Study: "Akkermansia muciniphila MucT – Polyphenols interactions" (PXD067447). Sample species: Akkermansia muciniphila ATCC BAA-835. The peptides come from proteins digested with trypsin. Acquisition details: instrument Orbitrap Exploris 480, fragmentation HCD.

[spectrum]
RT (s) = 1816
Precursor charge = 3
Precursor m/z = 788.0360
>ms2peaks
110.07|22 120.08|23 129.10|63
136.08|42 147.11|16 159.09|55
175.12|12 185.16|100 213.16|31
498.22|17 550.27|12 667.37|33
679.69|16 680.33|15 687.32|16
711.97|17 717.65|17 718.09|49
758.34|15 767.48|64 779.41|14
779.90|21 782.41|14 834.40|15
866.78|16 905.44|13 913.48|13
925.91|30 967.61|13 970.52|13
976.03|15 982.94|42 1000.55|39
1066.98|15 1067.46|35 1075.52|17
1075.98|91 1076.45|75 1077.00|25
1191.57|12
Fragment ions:
ion	m/z
y(1)+ +K	147.11
y(5)+	550.27
y(6)+ +H	687.32
y(7)+ +F	834.40
y(8)+ +A	905.44
y(12)+	1191.57
b(2)+ +VI	213.16
y(1)-H2O+	129.10
y(20)-NH3++	1066.98
a(2)+	185.16
imm. H	110.07
imm. F	120.08
imm. W	159.09
Top candidate: VIWNGFMHADGTGAAFHNGTMK
How sure: 0.90
Modified residues: none | Molecular formula: C105H152N30O29S2 | Precursor mass error: +3.3 ppm | Share of listed intensity explained: 34% | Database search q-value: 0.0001 | Protein match: Putative lipoprotein (Amuc_2001, B2UP41)